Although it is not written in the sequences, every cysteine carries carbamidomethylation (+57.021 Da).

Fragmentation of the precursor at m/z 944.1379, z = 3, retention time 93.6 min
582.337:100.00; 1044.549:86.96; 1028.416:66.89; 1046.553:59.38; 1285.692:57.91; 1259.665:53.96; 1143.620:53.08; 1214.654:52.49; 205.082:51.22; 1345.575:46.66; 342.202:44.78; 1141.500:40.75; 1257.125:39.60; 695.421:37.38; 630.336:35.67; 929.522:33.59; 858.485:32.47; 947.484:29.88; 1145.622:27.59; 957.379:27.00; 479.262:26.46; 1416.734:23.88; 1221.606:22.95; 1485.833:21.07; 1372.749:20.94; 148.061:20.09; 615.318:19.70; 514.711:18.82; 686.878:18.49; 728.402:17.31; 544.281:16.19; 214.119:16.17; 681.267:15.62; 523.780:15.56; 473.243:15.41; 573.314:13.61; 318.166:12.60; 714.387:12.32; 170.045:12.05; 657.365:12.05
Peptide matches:
#1 IDIHPELEVVNILPGMEHEFEAIGE | 99%
Error: +0.8 ppm
Cleavages seen: 12 of 24
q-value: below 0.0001
From protein: NifU-like domain-containing protein (SMUL_2676, A0AA86E3K4)
Position in protein: 69-93
Order taken from the database: I1-I3, P5-E8, P14-E21
Peaks accounted for:
148.061: y1+
205.082: y2+
214.119: internal VN
318.166: y3+
342.202: b3+
479.262: b4+
523.780: b9++
573.314: b10++
630.336: b11++
681.267: internal PGMEHE
686.878: b12++
947.484: b8+
1046.553: b9+
1145.622: b10+
1221.606: b21++
1257.125: b22++
1259.665: b11+
1345.575: y12+
1372.749: b12+
1485.833: b13+

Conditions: Species in the dataset: Sulfurospirillum multivorans and Sulfurospirillum cavolei NBRC 109482. Experimental condition: material: cells; extract: crude extract, short SDS gel cleanup. Proteins were cut into peptides with trypsin. The fragmentation method was HCD, and the measurements were made on Orbitrap Fusion.